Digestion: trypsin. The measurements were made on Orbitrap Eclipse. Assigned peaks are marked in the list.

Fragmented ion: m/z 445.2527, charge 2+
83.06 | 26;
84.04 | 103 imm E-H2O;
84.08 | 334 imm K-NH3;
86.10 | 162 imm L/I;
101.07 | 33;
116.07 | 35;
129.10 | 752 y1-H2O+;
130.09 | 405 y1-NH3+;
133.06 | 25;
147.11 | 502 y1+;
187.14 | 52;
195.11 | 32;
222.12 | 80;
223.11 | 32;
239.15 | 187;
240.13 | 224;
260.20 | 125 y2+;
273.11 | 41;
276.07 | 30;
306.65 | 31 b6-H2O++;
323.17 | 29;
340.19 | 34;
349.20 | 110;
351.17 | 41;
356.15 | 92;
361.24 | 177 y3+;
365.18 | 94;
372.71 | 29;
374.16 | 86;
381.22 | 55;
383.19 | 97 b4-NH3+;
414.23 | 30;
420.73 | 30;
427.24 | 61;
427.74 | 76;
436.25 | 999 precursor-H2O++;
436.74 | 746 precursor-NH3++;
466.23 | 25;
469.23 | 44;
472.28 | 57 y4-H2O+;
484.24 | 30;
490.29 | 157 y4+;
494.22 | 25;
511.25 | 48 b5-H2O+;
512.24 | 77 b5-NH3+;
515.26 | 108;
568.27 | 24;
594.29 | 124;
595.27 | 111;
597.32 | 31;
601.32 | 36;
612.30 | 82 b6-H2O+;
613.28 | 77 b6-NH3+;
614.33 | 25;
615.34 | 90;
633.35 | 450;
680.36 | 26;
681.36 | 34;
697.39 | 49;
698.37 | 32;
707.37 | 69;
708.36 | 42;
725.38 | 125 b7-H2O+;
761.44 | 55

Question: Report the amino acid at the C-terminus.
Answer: K (lysine).

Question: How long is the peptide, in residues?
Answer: It has 8 residues.

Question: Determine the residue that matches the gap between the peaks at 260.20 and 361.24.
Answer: The gap equals 101.04 and corresponds to threonine (T), which has a residue mass of 101.05.

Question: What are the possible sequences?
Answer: {"KVGDETLK": 0.99}

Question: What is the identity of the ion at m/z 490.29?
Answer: Identity of m/z 490.29: y4+ - the last 4 residues (ETLK), charge 1+.

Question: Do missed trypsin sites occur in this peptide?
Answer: 1, located after K1.